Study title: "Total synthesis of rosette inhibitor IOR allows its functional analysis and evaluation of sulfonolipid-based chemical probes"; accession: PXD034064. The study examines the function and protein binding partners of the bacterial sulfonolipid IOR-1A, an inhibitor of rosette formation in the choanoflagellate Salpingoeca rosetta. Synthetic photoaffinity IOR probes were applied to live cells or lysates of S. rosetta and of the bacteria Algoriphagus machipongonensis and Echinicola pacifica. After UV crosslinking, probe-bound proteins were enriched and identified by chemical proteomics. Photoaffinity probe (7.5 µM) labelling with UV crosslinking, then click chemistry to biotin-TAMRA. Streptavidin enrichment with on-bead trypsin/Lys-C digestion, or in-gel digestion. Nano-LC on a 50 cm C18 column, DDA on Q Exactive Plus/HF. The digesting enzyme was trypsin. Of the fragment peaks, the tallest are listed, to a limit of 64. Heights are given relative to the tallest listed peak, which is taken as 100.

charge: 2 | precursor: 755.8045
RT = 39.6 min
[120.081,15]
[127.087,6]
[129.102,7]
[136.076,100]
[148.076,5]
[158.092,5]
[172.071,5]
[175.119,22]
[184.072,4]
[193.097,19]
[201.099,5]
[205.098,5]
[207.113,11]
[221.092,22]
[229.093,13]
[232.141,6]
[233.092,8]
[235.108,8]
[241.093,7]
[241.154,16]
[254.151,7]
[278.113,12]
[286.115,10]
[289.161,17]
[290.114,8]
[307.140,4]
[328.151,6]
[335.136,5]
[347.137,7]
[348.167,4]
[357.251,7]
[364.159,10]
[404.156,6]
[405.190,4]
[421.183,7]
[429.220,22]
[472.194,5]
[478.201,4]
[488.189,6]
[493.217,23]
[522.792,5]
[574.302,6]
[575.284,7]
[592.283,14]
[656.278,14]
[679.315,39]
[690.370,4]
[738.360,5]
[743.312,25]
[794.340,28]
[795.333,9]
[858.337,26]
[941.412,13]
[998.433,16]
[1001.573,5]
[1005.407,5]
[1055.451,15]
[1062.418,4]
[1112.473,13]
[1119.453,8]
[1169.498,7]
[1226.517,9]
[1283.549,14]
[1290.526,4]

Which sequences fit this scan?
YGGGGGGFDSYGM(+15.99)GGR
Reliability: firm

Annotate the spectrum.
120.081 imm. F
136.076 imm. Y
158.092 y1-NH3+
172.071 int. GGG
175.119 y1+
193.097 a2+
205.098 int. GF
221.092 b2+
229.093 int. GGGG
232.141 y2+
278.113 b3+
289.161 y3+
307.140 a4+
335.136 b4+
429.220 y5-CH4SO+
488.189 b7-H2O+
493.217 y5+
592.283 y6-CH4SO+
656.278 y6+
679.315 y7-CH4SO+
743.312 y7+
794.340 y8-CH4SO+
858.337 y8+
941.412 y9-CH4SO+
998.433 y10-CH4SO+
1005.407 y9+
1055.451 y11-CH4SO+
1062.418 y10+
1112.473 y12-CH4SO+
1119.453 y11+
1169.498 y13-CH4SO+
1226.517 y14-CH4SO+
1290.526 y14+

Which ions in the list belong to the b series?
b2, b3 and b4.

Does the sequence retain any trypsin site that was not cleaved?
None were missed.

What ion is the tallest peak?
m/z 136.076 = imm. Y; the immonium ion of tyrosine.

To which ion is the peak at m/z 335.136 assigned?
The signal at m/z 335.136 corresponds to b4+, namely the first 4 residues (YGGG), charge 1+.